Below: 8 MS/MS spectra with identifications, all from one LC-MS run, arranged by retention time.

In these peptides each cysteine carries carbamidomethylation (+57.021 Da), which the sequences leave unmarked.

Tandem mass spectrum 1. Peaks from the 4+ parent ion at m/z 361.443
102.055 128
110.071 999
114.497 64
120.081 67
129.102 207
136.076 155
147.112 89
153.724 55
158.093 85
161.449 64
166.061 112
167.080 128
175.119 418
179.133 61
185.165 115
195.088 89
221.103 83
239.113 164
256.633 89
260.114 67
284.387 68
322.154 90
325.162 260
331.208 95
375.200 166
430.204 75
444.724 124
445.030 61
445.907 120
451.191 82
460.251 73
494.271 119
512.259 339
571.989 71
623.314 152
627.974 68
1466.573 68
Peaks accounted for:
- 102.06: Imm-E
- 110.07: Imm-H
- 158.09: y1-17
- 175.12: y1
- 221.10: b2-18
- 239.11: b2
- 256.63: y4^2
- 322.15: b3-18
- 325.16: y5^2
- 375.20: y3
- 451.19: b4-18
- 512.26: y4
Peptide matches:
#1 HTTEILVHHAER (90%)
Precursor neutral mass: 1441.743 Da; Stretches of unproven order: H1-T2, T3-V7, A10-E11

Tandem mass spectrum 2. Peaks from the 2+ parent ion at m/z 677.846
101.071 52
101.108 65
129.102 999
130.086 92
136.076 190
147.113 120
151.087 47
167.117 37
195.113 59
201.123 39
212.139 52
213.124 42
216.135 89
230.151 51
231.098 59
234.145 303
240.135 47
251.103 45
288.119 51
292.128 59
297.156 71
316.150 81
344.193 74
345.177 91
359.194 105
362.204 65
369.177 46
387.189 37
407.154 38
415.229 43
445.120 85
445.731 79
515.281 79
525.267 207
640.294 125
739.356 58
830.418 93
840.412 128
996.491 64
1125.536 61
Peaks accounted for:
- 101.07: Imm-Q
- 101.11: a1
- 129.10: y1-18
- 130.09: y1-17
- 136.08: Imm-Y
- 147.11: y1
- 201.12: internal VT
- 212.14: b2-18
- 213.12: b2-17
- 216.14: y2-18
- 230.15: b2
- 231.10: internal TE
- 234.15: y2
- 288.12: internal TEG
- 292.13: internal YQ
- 316.15: internal TVD
- 344.19: y3-18
- 345.18: y3-17
- 359.19: b3
- 362.20: y3
- 387.19: internal TEGV
- 407.15: internal DYQ
- 515.28: b5
- 525.27: y4
- 640.29: y5
- 739.36: y6
- 830.42: b8
- 840.41: y7
- 996.49: y9
- 1125.54: y10
Peptide matches:
#1 KTEGVTVDYQSK (99%)
Precursor neutral mass: 1353.677 Da; Stretches of unproven order: K1-T2, G4-V5

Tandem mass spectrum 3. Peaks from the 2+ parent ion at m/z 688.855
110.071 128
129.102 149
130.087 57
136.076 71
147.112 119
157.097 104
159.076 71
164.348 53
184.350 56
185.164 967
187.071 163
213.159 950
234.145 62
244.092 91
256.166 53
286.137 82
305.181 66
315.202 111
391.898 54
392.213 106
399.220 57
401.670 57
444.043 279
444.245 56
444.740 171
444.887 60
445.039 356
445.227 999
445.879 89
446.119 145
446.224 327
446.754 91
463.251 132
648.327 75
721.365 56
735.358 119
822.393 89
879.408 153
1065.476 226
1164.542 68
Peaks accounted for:
- 129.10: y1-18
- 130.09: y1-17
- 147.11: y1
- 157.10: internal VG
- 159.08: internal AS
- 185.16: a2
- 187.07: internal GE
- 213.16: b2
- 234.15: y2
- 244.09: internal GEG
- 286.14: internal VGE
- 305.18: y3
- 392.21: y4
- 399.22: internal LVGE
- 446.22: y5-17
- 463.25: y5
- 648.33: y7
- 735.36: y8
- 822.39: y9
- 879.41: y10
- 1065.48: y12
- 1164.54: y13
Peptide matches:
#1 VLVGEGSSGQASASK (99%)
Precursor neutral mass: 1375.695 Da; Stretches of unproven order: V1-L2, G4-E5, G9-Q10

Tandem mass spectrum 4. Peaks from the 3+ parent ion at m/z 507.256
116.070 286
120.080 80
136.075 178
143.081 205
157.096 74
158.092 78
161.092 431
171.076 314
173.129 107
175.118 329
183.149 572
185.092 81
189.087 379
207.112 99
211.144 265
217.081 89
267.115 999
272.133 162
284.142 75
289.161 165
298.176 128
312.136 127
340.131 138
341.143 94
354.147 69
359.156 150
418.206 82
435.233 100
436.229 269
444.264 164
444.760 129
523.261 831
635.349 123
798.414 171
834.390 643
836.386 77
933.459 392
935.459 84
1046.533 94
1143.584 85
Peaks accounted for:
- 158.09: y1-17
- 175.12: y1
- 267.12: y4-17^2
- 272.13: y2-17
- 289.16: y2
- 933.46: y8
- 1046.53: y9
Peptide matches:
#1 ASIDSLANVVM(ox)NNR (90%)
Precursor neutral mass: 1518.746 Da; Stretches of unproven order: A1-S5, A7-N12

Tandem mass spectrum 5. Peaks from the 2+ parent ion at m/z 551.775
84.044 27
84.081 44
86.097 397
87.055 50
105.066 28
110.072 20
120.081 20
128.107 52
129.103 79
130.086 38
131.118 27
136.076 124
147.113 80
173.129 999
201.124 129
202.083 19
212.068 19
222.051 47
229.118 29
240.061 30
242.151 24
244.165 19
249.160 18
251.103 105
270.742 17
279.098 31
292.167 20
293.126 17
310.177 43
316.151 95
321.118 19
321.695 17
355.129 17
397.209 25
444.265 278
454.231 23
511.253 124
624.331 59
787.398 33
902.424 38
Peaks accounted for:
- 84.08: Imm-K-17
- 86.10: Imm-L/I
- 129.10: y1-18
- 130.09: y1-17
- 136.08: Imm-Y
- 147.11: y1
- 173.13: a2
- 201.12: b2
- 202.08: internal GGS
- 229.12: internal ID
- 251.10: internal SY
- 279.10: internal DY
- 292.17: y2-18
- 310.18: y2
- 316.15: b3
- 397.21: y3
- 454.23: y4
- 511.25: y5
- 624.33: y6
- 787.40: y7
- 902.42: y8
Peptide matches:
#1 SIDYIGGSYK (99%)
Precursor neutral mass: 1101.535 Da; Stretches of unproven order: S1-I2

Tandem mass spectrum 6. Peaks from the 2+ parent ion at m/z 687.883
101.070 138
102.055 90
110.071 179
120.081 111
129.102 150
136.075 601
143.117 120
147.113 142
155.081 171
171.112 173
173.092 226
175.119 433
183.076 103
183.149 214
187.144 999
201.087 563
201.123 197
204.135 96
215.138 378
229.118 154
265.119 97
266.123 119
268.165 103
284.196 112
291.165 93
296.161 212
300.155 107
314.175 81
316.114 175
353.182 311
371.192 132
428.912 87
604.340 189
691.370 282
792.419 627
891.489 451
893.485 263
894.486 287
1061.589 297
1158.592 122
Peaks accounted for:
- 102.06: a1
- 143.12: internal IG-28
- 171.11: internal IG
- 173.09: a2
- 175.12: y1
- 183.08: b2-18
- 187.14: internal TL-28
- 201.09: b2
- 201.12: internal VT
- 215.14: internal TL
- 284.20: internal IGL
- 296.16: b3-18
- 353.18: b4-18
- 371.19: b4
- 604.34: y6
- 691.37: y7
- 792.42: y8
- 891.49: y9
- 1061.59: y11
Peptide matches:
#1 EAIGLVTSGSTLAR (99%)
Precursor neutral mass: 1373.751 Da; Stretches of unproven order: E1-A2, G9-A13

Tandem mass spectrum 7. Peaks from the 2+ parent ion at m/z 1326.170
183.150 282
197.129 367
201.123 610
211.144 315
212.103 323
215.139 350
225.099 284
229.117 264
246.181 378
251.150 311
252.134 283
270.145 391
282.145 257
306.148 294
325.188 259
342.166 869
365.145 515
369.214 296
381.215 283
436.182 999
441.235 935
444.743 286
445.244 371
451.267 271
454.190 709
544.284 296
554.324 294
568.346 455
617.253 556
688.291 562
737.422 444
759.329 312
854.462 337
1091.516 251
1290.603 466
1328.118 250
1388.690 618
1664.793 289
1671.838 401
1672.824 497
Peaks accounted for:
- 246.18: y2
- 282.15: internal PPS
- 365.15: b4-18
- 436.18: b5-18
- 454.19: b5
- 617.25: b6
- 688.29: b7
- 759.33: b8
- 1290.60: b12
Peptide matches:
#1 (pyro)-QPSSAYAAFNNRPPSTWLTAYVVK (90%)
Precursor neutral mass: 2650.325 Da; Stretches of unproven order: Q1-A5, F9-R12, P13-V22, V23-K24

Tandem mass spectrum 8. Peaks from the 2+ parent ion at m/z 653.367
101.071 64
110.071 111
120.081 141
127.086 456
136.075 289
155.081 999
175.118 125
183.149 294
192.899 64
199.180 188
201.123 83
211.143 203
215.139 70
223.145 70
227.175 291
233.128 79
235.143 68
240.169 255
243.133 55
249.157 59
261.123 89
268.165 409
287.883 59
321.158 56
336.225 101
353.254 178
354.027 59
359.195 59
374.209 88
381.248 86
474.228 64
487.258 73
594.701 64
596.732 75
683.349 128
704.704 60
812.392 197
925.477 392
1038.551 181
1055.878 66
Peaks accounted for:
- 127.09: a2
- 136.08: Imm-Y
- 155.08: b2
- 175.12: y1
- 183.15: internal PI-28
- 199.18: internal II-28
- 211.14: internal PI
- 215.14: internal LT
- 227.18: internal II
- 240.17: a3
- 243.13: internal LE
- 268.17: b3
- 321.16: y2-17
- 353.25: a4
- 381.25: b4
- 487.26: internal ILEM
- 683.35: y5
- 812.39: y6
- 925.48: y7
- 1038.55: y8
Peptide matches:
#1 GPIILEMLTYR (99%)
Precursor neutral mass: 1304.719 Da; Stretches of unproven order: G1-P2, M7-Y10

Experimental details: Protease: trypsin. Acquisition: HCD on Q Exactive.